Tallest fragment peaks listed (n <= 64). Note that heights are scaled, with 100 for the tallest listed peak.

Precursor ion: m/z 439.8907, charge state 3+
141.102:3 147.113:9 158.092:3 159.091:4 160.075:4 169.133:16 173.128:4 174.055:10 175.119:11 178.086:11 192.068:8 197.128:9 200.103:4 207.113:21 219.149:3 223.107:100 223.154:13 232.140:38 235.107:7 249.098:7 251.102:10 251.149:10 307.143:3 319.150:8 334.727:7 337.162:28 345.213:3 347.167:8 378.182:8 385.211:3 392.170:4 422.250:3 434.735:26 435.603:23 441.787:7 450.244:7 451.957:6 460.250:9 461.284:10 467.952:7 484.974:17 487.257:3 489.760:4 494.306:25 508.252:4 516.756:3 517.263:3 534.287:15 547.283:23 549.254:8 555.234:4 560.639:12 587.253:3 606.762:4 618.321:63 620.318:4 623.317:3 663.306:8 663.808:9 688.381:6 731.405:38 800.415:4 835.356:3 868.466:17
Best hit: SYAQHIASIDGR 99%
Modified residues: none
Formula: C56H88N18O19
Calculated monoisotopic mass: 1316.6473 Da
Precursor mass error: +2.2 ppm
Bond coverage: 9 of 11
Protein's organism: Homo sapiens
Observed mass: 1316.650 Da
Assigned peaks: 175.119 is y1+, 232.140 is y2+, 347.167 is y3+, 460.250 is y4+, 547.283 is y5+, 618.321 is y6+, 731.405 is y7+, 868.466 is y8+, 434.735 is y8++, 534.287 is y10++, 251.102 is b2+, 587.253 is b5+, 158.092 is y1-NH3+, 489.760 is y9-H2O++, 223.107 is a2+, 200.103 is internal AQ, 207.113 is internal YA-CO, 223.154 is internal HI-CO, 235.107 is internal YA, 251.149 is internal HI, 337.162 is internal AQH, 450.244 is internal AQHI

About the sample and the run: The material is from Homo sapiens. Recorded for this sample: strain: NB4; material: cells; medium: RPMI-1640; method: label-free nanoLC-MS/MS, Q Exactive, Top10 HCD. Fragmentation = HCD.